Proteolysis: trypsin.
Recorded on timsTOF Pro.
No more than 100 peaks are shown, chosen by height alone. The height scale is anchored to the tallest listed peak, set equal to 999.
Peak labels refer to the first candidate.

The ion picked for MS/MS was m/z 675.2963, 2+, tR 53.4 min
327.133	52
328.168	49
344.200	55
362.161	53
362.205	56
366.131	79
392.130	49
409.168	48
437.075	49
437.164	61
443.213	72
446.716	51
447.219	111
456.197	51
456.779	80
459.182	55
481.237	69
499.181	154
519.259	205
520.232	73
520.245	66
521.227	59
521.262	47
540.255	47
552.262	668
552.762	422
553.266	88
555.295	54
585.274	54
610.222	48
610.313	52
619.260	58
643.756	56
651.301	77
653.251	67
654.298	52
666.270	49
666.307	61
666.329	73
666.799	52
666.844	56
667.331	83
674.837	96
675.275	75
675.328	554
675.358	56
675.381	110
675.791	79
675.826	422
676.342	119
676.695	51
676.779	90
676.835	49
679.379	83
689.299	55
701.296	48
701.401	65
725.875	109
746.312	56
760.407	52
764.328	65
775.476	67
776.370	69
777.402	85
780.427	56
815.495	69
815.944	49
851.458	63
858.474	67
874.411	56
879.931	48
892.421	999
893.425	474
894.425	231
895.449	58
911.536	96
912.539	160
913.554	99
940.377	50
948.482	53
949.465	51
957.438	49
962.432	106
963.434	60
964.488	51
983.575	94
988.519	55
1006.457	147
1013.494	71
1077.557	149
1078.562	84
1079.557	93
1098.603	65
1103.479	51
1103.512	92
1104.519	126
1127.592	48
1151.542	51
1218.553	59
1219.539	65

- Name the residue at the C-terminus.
  Lysine (K)

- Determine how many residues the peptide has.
  The peptide is 11 residues long.

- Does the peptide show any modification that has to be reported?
  No reportable modification.

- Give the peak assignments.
  * 327.133 = int. DPN
* 446.716 = y7^2+
* 519.259 = y4
* 552.262 = y9^2+
* 552.762 = y9^2+ isotope
* 553.266 = y9^2+ 2nd isotope
* 666.270 = b6-18
* 666.329 = y5
* 689.299 = int. PEFWE
* 746.312 = int. PEFWEG
* 874.411 = y7-18
* 892.421 = y7
* 893.425 = y7 isotope
* 894.425 = y7 2nd isotope
* 1006.457 = y8
* 1103.512 = y9
* 1104.519 = y9 isotope
* 1218.553 = y10

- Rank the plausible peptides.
  #1 MDPNPEFWEGK, 99%

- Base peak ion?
  m/z 892.421 represents y7, namely the last 7 residues (PEFWEGK), charge 1+.

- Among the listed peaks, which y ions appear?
  y4, y5, y7, y8, y9 and y10.